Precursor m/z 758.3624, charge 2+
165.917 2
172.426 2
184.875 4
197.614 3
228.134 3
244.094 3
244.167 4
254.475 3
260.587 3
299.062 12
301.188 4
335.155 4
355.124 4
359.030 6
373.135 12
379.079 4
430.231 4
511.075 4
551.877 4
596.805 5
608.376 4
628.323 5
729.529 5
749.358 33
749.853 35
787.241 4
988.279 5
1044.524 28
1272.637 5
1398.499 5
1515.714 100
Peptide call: ENEVEEVKEEGPK, probability 0.99
Molecular formula: C63H102N16O27; Theoretical neutral mass: 1514.7100 Da; Protein match: SERPINE1 mRNA-binding protein 1 (Serbp1, Q9CY58); Residues: 273-285; Organism: Mus musculus; Order not fixed by the main ion series: E1-N2, E5-E9, P12-K13
Labelled peaks: 244.167 y2; 301.188 y3; 430.231 y4; 1044.524 y9; 1272.637 y11; 244.094 b2; 373.135 b3; 355.124 b3-H2O; 749.358 prec-H2O++; 749.853 prec-NH3++; 1515.714 prec

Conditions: The specimen is from Mus musculus. Recorded for this sample: material: RNA pull-down eluate from differentiated neuronal cell lysate; extract: desthiobiotinylated RNA affinity purification. Protease: trypsin. The instrument in this experiment was Q Exactive HF. Charge deconvolution was applied to those fragments whose charge was readable.